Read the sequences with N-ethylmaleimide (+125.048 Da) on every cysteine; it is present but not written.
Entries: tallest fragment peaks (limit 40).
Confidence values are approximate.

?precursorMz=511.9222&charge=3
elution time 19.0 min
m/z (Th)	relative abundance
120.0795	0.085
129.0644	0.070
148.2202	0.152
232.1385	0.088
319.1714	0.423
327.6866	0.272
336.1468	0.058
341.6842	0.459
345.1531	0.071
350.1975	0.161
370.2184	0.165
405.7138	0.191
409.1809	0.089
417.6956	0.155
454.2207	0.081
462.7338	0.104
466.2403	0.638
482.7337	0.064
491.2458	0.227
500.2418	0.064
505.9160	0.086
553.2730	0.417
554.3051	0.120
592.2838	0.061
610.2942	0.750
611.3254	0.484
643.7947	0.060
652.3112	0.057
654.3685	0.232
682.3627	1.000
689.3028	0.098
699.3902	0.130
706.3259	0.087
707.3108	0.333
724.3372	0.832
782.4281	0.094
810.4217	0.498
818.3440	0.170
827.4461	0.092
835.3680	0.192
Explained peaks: 232.14: y2 +GR, 319.17: y3 +S, 466.24: y4 +F, 553.27: y5 +S, 610.29: y6 +G, 724.34: y7 +N, 370.22: b4, 554.31: b6 +PS, 611.33: b7 +G, 682.36: b8 +A, 341.68: b8^2, 810.42: b9 +Q, 405.71: b9^2, 462.73: b10^2 +N, 491.25: b11^2 +G, 592.28: y6-18, 706.33: y7-18, 707.31: y7-17, 835.37: y8-17, 417.70: y8-18^2, 652.31: y13-17^2, 454.22: b10-17^2, 482.73: b11-17^2, 654.37: a8, 782.43: a9, 505.92: precursor-18^3, 129.06: internal GA, 120.08: immonium F
Match: GGVRPSGAQNGSFSGR 99%
Modifications: none | Theoretical neutral mass: 1532.7444 Da | Mass error: +0.2 ppm | Explained intensity: 85% | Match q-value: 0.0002 | Precursor neutral mass: 1532.745 Da

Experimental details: Species listed for the study: Yarrowia lipolytica and Rhodotorula toruloides. Sample conditions: strain: IFO0880; material: cells; method: label-free data-dependent acquisition, Orbitrap Fusion Lumos. Protease for the digest: trypsin. Fragmentation method: HCD.